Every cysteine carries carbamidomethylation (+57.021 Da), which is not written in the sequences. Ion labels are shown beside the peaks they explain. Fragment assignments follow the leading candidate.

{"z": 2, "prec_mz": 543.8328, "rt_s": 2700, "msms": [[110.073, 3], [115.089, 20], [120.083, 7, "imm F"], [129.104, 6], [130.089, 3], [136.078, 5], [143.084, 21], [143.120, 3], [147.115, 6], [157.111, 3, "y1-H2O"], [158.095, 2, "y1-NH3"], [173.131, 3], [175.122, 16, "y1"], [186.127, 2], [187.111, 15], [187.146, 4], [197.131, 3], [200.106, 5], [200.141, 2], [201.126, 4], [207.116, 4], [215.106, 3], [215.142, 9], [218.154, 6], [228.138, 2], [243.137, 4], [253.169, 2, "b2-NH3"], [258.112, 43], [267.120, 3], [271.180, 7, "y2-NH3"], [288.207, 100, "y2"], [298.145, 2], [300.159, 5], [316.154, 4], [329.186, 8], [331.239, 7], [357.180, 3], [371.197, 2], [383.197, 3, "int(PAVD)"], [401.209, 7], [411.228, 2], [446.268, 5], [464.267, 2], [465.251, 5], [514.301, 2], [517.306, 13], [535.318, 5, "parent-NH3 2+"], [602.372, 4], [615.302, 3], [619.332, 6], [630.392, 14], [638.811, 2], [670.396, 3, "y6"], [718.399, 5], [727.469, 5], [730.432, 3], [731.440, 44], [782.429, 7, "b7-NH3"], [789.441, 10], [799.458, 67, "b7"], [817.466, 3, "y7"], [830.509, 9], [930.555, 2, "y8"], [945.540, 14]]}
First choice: RIFPAVDIR
Conf.: confident, 99%
PTMs: none
Elemental formula: C50H83N15O12
Calculated monoisotopic mass: 1085.6346 Da
Bonds covered: 5 of 8
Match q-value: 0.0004
Protein: Transcription termination factor Rho (rho, A0A2X0QN42)
Taxon: Brochothrix thermosphacta
Measured neutral mass: 1085.651 Da
Likely co-fragmented peptide: AADVTIADIAK/2 at m/z 544.31, with 143.08 b2; 147.12 y1; 218.15 y2; 258.11 b3; 331.24 y3; 357.18 b4; 446.27 y4; 517.31 y5; 630.39 y6; 731.44 y7; 830.51 y8; 945.54 y9

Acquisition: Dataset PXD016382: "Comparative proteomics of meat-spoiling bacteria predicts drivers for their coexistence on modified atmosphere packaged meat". Sample conditions: material: bacterial cells; medium: meat simulation medium; time: exponential growth phase. Protease for the digest: trypsin. Run on Q Exactive HF-X, fragmented with HCD.